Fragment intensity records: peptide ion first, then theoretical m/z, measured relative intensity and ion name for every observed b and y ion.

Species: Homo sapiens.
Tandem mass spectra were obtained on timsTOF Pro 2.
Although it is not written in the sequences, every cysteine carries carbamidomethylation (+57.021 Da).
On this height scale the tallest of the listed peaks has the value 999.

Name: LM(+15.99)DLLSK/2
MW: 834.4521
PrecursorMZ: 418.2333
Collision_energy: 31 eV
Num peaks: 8
234.145 968 y2
261.127 874 b2
347.229 947 y3
376.154 749 b3
489.238 999 b4
575.340 666 y5
602.322 541 b5
722.375 759 y6

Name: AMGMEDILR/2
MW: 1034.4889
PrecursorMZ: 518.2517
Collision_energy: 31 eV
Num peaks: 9
260.106 512 b3
288.203 416 y2
401.287 999 y3
516.314 263 y4
635.216 468 b6
645.357 909 y5
776.397 199 y6
833.419 577 y7
964.459 333 y8

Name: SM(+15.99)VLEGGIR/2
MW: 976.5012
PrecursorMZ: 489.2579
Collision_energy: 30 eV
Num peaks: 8
235.075 830 b2
334.143 999 b3
402.246 526 y4
531.289 473 y5
633.291 80 b6
644.373 740 y6
743.441 544 y7
803.397 205 b8

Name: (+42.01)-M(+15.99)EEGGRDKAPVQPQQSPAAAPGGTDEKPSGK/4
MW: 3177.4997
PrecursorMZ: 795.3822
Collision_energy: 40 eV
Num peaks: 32
388.219 539 y4
448.138 257 b3
516.724 460 b9 2+
536.767 999 y11 2+
572.286 490 y12 2+
607.804 420 y13 2+
645.357 386 y6
678.814 480 b12 2+
691.849 663 y15 2+
735.365 371 y16 2+
760.384 297 y7
791.370 321 b14 2+
833.309 376 b7
855.399 500 b15 2+
861.431 311 y8
898.915 490 b16 2+
911.950 193 y19 2+
918.453 336 y9
961.404 257 b8
975.474 549 y10
982.960 430 b18 2+
1018.479 583 b19 2+
1032.442 287 b9
1053.997 277 b20 2+
1072.527 599 y11
1074.040 129 y22 2+
1143.564 89 y12
1214.601 104 y13
1228.563 223 b11
1285.638 213 y14
1356.621 252 b12
1382.691 272 y15

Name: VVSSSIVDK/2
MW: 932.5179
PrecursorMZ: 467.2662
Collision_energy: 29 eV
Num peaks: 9
262.140 174 y2
361.208 218 y3
460.240 21 b5
474.292 115 y4
561.324 224 y5
573.324 138 b6
648.356 193 y6
735.388 999 y7
834.457 224 y8